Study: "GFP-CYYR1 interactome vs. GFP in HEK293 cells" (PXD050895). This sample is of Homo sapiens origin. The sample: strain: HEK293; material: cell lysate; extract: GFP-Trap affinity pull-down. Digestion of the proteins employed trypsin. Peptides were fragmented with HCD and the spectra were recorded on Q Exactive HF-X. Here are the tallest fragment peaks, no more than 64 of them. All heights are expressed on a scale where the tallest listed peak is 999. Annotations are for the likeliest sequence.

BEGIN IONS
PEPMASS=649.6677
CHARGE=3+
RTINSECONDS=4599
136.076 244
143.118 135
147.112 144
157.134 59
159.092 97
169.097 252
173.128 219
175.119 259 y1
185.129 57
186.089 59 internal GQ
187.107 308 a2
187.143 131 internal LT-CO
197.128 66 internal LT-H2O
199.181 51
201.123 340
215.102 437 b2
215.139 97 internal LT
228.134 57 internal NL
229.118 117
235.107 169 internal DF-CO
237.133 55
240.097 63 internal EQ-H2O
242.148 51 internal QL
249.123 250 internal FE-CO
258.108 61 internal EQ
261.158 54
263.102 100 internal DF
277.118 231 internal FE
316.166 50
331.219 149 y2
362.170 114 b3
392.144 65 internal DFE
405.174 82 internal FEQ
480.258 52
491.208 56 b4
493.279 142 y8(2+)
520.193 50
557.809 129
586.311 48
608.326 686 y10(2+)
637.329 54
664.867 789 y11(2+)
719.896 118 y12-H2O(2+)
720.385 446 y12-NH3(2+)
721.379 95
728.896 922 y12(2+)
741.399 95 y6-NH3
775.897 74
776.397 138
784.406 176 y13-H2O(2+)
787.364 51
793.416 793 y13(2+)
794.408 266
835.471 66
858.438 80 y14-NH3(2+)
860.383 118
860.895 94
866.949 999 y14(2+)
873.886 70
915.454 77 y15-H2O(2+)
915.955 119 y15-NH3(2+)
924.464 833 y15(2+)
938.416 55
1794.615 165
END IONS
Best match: VDFEQLTENLGQLERR (confidence 0.99)
Modifications: none
Molecular formula: C83H135N25O29
Monoisotopic mass: 1945.9858 Da
Error: -2.3 ppm
Share of listed intensity explained: 73%
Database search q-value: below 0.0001
From protein: FH1/FH2 domain-containing protein 1 (FHOD1, Q9Y613)
Measured neutral mass: 1945.981 Da